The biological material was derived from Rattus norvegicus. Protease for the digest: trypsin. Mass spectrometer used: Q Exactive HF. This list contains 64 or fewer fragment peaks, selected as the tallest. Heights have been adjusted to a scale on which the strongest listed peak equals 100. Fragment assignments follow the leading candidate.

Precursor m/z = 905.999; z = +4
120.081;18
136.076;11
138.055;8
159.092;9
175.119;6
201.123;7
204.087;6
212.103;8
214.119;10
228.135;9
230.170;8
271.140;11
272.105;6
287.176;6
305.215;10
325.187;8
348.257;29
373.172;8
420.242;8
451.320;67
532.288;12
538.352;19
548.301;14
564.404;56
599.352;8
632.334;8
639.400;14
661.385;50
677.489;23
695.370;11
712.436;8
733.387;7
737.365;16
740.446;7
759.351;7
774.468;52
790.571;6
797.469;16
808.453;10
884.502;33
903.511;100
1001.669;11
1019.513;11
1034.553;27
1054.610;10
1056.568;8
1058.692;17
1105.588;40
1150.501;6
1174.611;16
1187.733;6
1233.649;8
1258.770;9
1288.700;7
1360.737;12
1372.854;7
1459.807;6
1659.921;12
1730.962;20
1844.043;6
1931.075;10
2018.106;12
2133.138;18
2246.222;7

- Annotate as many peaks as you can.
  [(212.103, "int(PN)"), (228.135, "int(LN)"), (305.215, "intact tag"), (325.187, "int(PNL)"), (420.242, "b1"), (451.320, "y1"), (548.301, "b2"), (564.404, "y2"), (661.385, "b3"), (677.489, "y3"), (774.468, "b4"), (790.571, "y4"), (903.511, "b5"), (1001.669, "y6"), (1034.553, "b6"), (1058.692, "y7"), (1105.588, "b7"), (1187.733, "y8"), (1258.770, "y9")]

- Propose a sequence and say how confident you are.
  {"[TMTpro]-DQIIEMAC[Carbamidomethyl]LITDSDLNILAEGPNLIIK[TMTpro]": "99%"}

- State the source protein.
  Oligoribonuclease, mitochondrial (Rexo2, Q5U1X1), residues 58 to 84.

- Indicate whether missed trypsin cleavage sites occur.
  Missed cleavages: none.